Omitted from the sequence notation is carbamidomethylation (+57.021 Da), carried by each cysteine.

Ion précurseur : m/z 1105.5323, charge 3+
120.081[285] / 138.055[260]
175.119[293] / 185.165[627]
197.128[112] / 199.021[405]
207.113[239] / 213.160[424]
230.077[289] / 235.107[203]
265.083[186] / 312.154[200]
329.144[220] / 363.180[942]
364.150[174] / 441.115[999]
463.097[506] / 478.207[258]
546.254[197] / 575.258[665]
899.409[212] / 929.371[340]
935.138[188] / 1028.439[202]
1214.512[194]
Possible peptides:
1. VLSFDTLVDNISVDPVTGDLWVGCHPN(+0.98)GMR [probable]
Modifications: deamidation on N27
Molecular formula: C145H224N38O47S2
Monoisotopic mass: 3313.5747 Da
Explained intensity: 66%
Cleavages seen: 8 of 29
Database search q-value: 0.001
From protein: Serum paraoxonase/arylesterase 1 (Pon1, P55159)
Position in protein: 261-290
Measured neutral mass: 3313.575 Da
Ions assigned: y3 (363.18) | y5 (575.26) | a2 (185.17) | b2 (213.16) | y8 (929.37) | y1 (175.12) | internal DN (230.08) | F immonium (120.08) | y4 (478.21) | internal SF-CO (207.11) | internal VDN (329.14) | internal SF (235.11) | y9 (1028.44) | internal VDP (312.15) | y10 (1214.51) | internal FDT (364.15) | internal PV (197.13)

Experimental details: Sampled organism(s): Rattus norvegicus. Conditions of this sample: method: nanoLC-MS/MS, data-dependent acquisition, label-free. Cleaved with trypsin.